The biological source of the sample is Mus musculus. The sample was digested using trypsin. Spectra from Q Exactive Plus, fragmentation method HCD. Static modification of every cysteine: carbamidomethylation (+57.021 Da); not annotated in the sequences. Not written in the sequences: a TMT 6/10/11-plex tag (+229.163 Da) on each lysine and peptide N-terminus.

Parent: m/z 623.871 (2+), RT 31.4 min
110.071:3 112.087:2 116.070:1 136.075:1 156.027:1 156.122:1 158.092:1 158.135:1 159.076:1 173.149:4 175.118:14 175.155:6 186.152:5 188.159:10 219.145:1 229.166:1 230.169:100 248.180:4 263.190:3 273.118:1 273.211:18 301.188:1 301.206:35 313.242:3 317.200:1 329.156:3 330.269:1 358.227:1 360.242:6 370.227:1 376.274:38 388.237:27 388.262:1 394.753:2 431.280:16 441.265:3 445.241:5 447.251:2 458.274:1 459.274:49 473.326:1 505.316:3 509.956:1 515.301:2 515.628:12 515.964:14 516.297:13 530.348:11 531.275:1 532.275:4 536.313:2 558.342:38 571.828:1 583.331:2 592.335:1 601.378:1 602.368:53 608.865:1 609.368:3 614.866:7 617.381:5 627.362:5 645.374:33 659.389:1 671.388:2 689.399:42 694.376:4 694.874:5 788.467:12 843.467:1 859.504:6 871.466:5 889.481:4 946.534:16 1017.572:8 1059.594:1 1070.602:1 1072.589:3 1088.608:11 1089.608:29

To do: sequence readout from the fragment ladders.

The precursor's neutral mass is 1245.727 Da, given m/z 623.871 and charge 2+.

y series, C-terminal residue first, counted from water plus a proton (19.018):
y1 376.274: +357.256 = K(+229.16)
y2 505.316: +129.042 = E
y3 602.368: +97.052 = P
y4 689.399: +87.031 = S
y5 788.467: +99.068 = V
y6 859.504: +71.037 = A
y7 946.534: +87.030 = S
From the final y ion to the full peptide (MH+): 300.20 = A with the terminal +229.16

b ions: N-terminus first, starting mass one proton (1.007):
b1 301.206: +300.199 = A with the terminal +229.16
b2 388.237: +87.031 = S
b3 459.274: +71.037 = A
b4 558.342: +99.068 = V
b5 645.374: +87.032 = S
b7 871.466: +226.092 = a gap, perhaps E + P
From the end of the b ladder to the whole peptide (MH+, less water): 357.26 = K(+229.16)

Match: ASAVSPEK, calculated mass 1245.733 Da.

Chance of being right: 0.99
What each peak is:
ion	m/z
internal SA	159.08
tag ion	230.17
a1+	273.21
b1+	301.21
a2+	360.24
b2-H2O+	370.23
y1+	376.27
b2+	388.24
a3+	431.28
b3-H2O+	441.27
b3+	459.27
y2+	505.32
a4+	530.35
b4+	558.34
y3+	602.37
prec-H2O++	614.87
a5+	617.38
b5-H2O+	627.36
b5+	645.37
y4-H2O+	671.39
y4+	689.40
y5+	788.47
a7+	843.47
y6+	859.50
b7+	871.47
y7+	946.53